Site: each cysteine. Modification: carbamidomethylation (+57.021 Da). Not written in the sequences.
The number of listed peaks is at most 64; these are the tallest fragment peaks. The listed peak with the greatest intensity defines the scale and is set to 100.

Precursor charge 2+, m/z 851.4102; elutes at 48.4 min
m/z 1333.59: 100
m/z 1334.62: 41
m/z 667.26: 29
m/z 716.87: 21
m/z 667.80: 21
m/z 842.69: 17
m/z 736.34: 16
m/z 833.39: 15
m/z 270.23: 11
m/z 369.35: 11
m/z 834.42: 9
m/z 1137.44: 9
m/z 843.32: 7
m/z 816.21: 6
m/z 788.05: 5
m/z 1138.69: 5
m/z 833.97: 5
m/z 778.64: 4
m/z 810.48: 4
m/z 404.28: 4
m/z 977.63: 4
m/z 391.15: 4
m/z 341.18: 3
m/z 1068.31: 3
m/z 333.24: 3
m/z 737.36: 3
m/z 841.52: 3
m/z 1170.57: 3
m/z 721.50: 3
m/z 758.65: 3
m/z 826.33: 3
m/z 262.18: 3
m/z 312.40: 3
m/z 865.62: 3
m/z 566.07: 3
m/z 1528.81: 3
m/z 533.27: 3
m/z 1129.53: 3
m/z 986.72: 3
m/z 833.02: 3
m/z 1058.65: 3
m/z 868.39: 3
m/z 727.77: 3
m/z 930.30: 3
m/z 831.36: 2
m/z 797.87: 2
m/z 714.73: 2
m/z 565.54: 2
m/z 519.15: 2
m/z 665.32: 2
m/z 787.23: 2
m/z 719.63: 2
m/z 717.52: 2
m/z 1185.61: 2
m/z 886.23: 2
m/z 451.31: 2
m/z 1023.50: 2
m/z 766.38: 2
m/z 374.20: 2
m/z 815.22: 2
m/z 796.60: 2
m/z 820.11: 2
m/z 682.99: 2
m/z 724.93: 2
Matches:
#1 VAVVPVCQQSDDAASR (confidence 99%)
Chemical formula: C69H116N22O26S | Calculated monoisotopic mass: 1700.8152 Da | Error: -5.5 ppm | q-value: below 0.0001 | Taxon: Prymnesium parvum | Measured neutral mass: 1700.806 Da | Order taken from the database: V1-A2, P5-V6, C7-Q9, S10-D11, S15-R16
Identified fragments:
262.18,y(2)
333.24,y(3)
404.28,y(4)
519.15,y(5)
721.50,y(7)
1137.44,y(10)
1333.59,y(12)
667.26,y(12)^2
716.87,y(13)^2
766.38,y(14)^2
270.23,b(3)
369.35,b(4)
565.54,b(6)
831.36,y(8)-18
842.69,precursor-18^2
1334.62,y(12) 13C

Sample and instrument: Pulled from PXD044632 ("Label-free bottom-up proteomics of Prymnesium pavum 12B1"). Derived from Prymnesium parvum. Sample details: strain: 12B1; material: lyophilized cell pellet; extract: tryptic peptides (urea/SDS lysate). Digestion was done with trypsin. Which instrument and fragmentation? Orbitrap Fusion and CID. The fragment scans are low resolution (about ±0.5 m/z).